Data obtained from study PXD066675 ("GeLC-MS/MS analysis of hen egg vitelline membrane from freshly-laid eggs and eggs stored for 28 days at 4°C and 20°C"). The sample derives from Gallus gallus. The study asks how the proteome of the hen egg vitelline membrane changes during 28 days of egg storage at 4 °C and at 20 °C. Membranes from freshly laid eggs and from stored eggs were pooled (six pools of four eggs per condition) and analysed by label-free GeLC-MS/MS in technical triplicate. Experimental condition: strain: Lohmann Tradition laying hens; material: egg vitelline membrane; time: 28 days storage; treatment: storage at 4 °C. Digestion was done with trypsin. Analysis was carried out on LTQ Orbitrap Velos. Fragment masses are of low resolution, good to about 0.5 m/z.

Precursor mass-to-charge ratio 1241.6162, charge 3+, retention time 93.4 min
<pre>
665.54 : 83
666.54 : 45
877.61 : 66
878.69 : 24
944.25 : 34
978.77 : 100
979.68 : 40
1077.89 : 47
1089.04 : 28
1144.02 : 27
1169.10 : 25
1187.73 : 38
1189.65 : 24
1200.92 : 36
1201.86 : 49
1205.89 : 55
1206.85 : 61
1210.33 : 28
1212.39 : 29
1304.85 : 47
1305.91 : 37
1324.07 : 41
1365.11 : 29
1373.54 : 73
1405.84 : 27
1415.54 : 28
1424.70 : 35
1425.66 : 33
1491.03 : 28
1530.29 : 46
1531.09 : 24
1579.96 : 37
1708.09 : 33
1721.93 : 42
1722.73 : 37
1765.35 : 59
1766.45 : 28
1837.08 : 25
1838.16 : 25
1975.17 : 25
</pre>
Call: H(cam)SSLNAAHNTVTFAAGLHEC(cam)GSVVQVTPDTLIYR
Chance of being right: 0.15
Also possible: HSSLNAAH(cam)NTVTFAAGLHEC(cam)GSVVQVTPDTLIYR - 0.15
Fragment annotation (best match):
665.54  y5
877.61  y7 +PD
978.77  y8 +T
1077.89  y9 +V
1205.89  y10 +Q
1304.85  y11 +V
1491.03  y13 +SV
1708.09  y15 +C(cam)G
1837.08  y16 +E
1144.02  y21(2+)
1424.70  y26(2+)
1765.35  y33(2+)
1189.65  b11
1579.96  b15
944.25  b18(2+) +GLH
1210.33  b23(2+)
1324.07  b25(2+) +VQ
1373.54  b26(2+) +V
666.54  y5 isotope
878.69  y7 isotope
979.68  y8 isotope
1305.91  y11 isotope
1838.16  y16 isotope